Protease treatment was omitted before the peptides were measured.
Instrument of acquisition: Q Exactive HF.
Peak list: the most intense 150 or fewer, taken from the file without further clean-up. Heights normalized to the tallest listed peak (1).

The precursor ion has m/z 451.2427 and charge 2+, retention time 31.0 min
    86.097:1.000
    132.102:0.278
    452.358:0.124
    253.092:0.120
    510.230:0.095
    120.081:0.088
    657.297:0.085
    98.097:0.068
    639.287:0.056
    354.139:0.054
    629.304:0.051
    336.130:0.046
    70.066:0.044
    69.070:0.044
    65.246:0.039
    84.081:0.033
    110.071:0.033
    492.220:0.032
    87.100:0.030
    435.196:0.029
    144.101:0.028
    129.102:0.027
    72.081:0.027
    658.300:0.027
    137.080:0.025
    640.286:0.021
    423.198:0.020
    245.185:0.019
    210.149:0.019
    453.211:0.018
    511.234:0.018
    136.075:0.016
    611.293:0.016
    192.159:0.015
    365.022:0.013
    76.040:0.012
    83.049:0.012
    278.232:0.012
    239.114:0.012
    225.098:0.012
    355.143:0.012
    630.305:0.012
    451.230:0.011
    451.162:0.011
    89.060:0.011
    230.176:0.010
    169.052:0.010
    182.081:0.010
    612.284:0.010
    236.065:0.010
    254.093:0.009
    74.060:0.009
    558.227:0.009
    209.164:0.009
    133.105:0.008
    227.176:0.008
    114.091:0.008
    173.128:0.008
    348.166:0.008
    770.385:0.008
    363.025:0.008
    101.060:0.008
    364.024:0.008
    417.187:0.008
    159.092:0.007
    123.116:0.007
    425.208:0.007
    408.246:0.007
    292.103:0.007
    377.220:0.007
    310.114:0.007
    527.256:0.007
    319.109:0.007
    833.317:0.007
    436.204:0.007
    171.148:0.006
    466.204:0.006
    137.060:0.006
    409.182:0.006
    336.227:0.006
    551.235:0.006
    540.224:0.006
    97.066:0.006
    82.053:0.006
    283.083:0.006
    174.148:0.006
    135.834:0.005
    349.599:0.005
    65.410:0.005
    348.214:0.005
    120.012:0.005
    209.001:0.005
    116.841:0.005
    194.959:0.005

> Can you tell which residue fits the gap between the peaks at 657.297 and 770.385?
Delta = 113.088; match: leucine or isoleucine (L/I) (residue mass 113.084).

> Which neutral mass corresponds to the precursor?
Taking the proton mass 1.00728 off the m/z and then multiplying by 2 gives 900.471 Da.

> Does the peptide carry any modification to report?
Negative.

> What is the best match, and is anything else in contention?
DHTVGFIL, secure

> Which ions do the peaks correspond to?
86.097 is Imm-L/I, 132.102 is y1, 253.092 is b2, 510.230 is b5, 120.081 is Imm-F, 657.297 is b6, 639.287 is b6-18, 354.139 is b3, 629.304 is a6, 336.130 is b3-18, 110.071 is Imm-H, 492.220 is b5-18, 87.100 is Imm-L/I+i, 435.196 is b4-18, 72.081 is Imm-V, 658.300 is b6+i, 640.286 is b6-18+i, 245.185 is y2, 453.211 is b4, 511.234 is b5+i, 239.114 is internal HT, 225.098 is a2, 355.143 is b3+i, 630.305 is a6+i, 254.093 is b2+i, 74.060 is Imm-T, 133.105 is y1+i, 227.176 is y2-18, 114.091 is y1-18, 770.385 is b7